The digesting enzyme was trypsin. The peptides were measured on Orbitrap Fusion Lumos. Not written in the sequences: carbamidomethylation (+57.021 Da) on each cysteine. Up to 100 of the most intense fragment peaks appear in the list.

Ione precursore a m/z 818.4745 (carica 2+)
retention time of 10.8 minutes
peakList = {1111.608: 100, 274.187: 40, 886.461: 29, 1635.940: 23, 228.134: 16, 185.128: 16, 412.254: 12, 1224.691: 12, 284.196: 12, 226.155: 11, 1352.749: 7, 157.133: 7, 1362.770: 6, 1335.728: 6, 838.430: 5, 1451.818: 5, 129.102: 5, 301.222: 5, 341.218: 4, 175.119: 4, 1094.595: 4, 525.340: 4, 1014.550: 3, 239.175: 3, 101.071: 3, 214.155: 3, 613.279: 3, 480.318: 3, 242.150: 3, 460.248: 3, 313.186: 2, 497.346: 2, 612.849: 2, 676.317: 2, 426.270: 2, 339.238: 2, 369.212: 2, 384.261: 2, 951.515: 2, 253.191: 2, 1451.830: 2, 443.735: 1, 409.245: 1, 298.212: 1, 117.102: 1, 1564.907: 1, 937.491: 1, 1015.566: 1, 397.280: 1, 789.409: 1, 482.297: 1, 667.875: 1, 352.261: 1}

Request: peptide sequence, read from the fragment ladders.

Taking the precursor at m/z 818.4745 with its charge of 2+, we get a neutral mass of 1634.934 Da.

y series, read from the C-terminus, starting from water plus a proton (19.018):
y1 175.119: +156.101 = R
y2 274.187: +99.068 = V
y(n) 460.248: +186.061 = possibly W, or A + D, or E + G (order not shown)
y(n) 789.409: +329.161 = an unresolved gap
y(n) 886.461: +97.052 = P
y(n) 1014.550: +128.089 = K
y(n) 1111.608: +97.058 = P
y(n) 1224.691: +113.083 = L/I
y(n) 1352.749: +128.058 = Q
y(n) 1451.818: +99.069 = V
y(n) 1564.907: +113.089 = L/I
The last y ion falls 71.03 short of MH+, which corresponds to A

b series, read from the N-terminus, starting from a proton (1.007):
b2 185.128: +184.121 = possibly A + L/I (order not shown)
b3 284.196: +99.068 = V
b4 412.254: +128.058 = Q
b5 525.340: +113.086 = L/I
b(n) 1362.770: +837.430 = an unresolved gap
Last b -> MH+ - H2O (whole peptide): 255.16 = possibly R + V (order not shown)

From these steps alone: ALVQLPKP<gap 329.161><gap 186.061>VR. L is written for L/I.

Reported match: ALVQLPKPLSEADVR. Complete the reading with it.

LSE weighs 329.159, for the gap of 329.161.
AD weighs 186.064, for the gap of 186.061.
The whole peptide comes to 1634.936 Da, against 1634.934 measured.

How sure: very high
Assignments:
1111.608	y10
274.187	y2
886.461	y8
1635.940	precursor
228.134	VQ internal
185.128	b2
412.254	b4
1224.691	y11
284.196	b3
226.155	PK internal
1352.749	y12
157.133	a2
1362.770	b13
1335.728	y12-NH3
1451.818	y13
341.218	LVQ internal
175.119	y1
525.340	b5
1014.550	y9
101.071	immonium Q
214.155	QL-CO internal
613.279	PLSEAD internal
242.150	QL internal
460.248	y4
497.346	a5
612.849	y11++
426.270	KPLS internal
339.238	LPK internal
384.261	a4
443.735	y8++
1564.907	y14
789.409	y7
667.875	y12-H2O++